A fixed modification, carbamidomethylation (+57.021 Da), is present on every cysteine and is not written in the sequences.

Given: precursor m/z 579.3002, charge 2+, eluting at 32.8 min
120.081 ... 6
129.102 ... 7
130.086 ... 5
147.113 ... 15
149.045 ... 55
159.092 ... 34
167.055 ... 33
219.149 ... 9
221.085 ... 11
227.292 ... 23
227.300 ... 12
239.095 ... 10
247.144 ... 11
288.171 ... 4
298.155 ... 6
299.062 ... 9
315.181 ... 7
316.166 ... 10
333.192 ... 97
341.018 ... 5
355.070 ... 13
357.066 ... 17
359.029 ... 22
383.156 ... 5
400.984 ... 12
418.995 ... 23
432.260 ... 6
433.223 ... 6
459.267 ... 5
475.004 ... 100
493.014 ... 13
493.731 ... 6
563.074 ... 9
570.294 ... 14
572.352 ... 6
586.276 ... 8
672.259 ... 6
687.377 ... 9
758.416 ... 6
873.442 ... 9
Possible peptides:
* QGVDADINGLR - 90%
PTMs: none; Molecular formula: C47H80N16O18; Monoisotopic mass: 1156.5836 Da; Precursor mass error: +1.9 ppm; Share of listed intensity explained: 8%; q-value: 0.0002
Peak identities: b4-NH3 383.16 | y4 459.27 | parent-H2O²⁺ 570.29 | y5 572.35 | y6 687.38 | y7 758.42 | y8 873.44

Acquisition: The biological material was derived from Homo sapiens. Tissue was pulverised and extracted in RIPA buffer. EVs were isolated by collagenase digestion, size exclusion chromatography and density gradient ultracentrifugation. Digestion used the PreOmics iST kit (Lys-C/trypsin). Label-free LC-MS/MS was run on an Orbitrap Exploris 480. Protease for the digest: trypsin. Instrument = Orbitrap Exploris 480; fragmentation = HCD.